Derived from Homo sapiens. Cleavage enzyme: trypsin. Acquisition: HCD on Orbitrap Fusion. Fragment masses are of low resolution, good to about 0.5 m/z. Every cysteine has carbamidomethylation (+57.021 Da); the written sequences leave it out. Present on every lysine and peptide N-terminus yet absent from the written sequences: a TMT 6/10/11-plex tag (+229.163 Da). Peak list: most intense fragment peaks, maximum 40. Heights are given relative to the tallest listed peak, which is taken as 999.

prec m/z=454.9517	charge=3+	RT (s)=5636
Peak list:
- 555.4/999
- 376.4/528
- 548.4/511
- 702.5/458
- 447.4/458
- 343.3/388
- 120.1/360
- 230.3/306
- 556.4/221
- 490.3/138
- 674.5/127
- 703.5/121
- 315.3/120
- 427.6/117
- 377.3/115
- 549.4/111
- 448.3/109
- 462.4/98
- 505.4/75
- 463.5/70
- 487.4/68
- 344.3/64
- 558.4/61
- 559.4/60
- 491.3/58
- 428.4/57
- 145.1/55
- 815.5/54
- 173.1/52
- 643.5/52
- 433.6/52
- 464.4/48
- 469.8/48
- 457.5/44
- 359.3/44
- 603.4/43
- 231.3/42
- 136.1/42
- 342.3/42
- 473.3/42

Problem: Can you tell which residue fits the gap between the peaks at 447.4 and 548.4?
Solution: The peaks are 101.0 apart, matching threonine (T) with residue mass 101.0.

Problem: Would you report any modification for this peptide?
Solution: No, none to report.

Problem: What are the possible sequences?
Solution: LPDFLTAK
Reliability: 0.99
Alternative assignments: none found

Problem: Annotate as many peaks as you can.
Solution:
| m/z | ion |
|---|---|
| 376.4 | y1 |
| 447.4 | y2 |
| 548.4 | y3 |
| 462.4 | y6^2 |
| 343.3 | b1 |
| 555.4 | b3 |
| 702.5 | b4 |
| 815.5 | b5 |
| 359.3 | y1-NH3 |
| 643.5 | y4-H2O |
| 315.3 | a1 |
| 674.5 | a4 |
| 120.1 | F immonium |
| 377.3 | y1 iso1 |
| 448.3 | y2 iso1 |
| 549.4 | y3 iso1 |
| 556.4 | b3 iso1 |
| 703.5 | b4 iso1 |